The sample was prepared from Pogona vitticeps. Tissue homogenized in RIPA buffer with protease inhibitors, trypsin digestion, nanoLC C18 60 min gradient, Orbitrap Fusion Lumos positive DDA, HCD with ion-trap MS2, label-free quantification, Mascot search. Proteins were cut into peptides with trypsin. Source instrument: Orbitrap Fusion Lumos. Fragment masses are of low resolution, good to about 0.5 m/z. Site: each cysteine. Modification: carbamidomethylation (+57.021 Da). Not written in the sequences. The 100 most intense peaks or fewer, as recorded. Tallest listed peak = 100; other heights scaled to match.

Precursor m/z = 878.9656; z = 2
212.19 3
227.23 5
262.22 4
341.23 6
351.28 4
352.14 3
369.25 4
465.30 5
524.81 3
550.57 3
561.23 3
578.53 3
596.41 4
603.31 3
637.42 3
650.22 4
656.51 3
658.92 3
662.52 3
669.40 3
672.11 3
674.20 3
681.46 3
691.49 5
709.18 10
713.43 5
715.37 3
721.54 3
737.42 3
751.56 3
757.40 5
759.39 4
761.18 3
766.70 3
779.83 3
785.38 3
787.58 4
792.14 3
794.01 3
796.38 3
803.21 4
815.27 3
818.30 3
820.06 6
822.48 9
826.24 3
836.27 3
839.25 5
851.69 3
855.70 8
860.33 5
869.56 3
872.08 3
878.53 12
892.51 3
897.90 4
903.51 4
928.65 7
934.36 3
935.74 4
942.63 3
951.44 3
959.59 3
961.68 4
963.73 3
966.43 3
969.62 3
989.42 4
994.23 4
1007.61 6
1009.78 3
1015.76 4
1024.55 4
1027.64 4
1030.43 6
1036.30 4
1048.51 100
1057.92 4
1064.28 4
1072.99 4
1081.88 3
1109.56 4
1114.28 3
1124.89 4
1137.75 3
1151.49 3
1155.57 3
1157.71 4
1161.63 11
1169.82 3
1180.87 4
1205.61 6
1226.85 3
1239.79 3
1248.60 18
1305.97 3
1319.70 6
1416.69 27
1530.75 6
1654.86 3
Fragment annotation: 227.23 [b2], 262.22 [y2], 341.23 [b3], 596.41 [b6], 637.42 [y5], 681.46 [a7], 691.49 [b7-18], 709.18 [y13^2], 822.48 [y7], 951.44 [y8], 1030.43 [y9-18], 1048.51 [y9], 1161.63 [y10], 1248.60 [y11], 1319.70 [y12], 1416.69 [y13], 1530.75 [y14]
Top candidate: ILNPASIPEGQFIDSR 99%
Elemental formula: C78H125N21O25
Bonds covered: 10 of 15
Source protein: Myosin-6 (LOC110087834, A0ABM5EJ37)
Residues: 726-741
Organism: Pogona vitticeps
Precursor neutral mass: 1755.917 Da
Order taken from the database: G10-Q11, F12-D14, S15-R16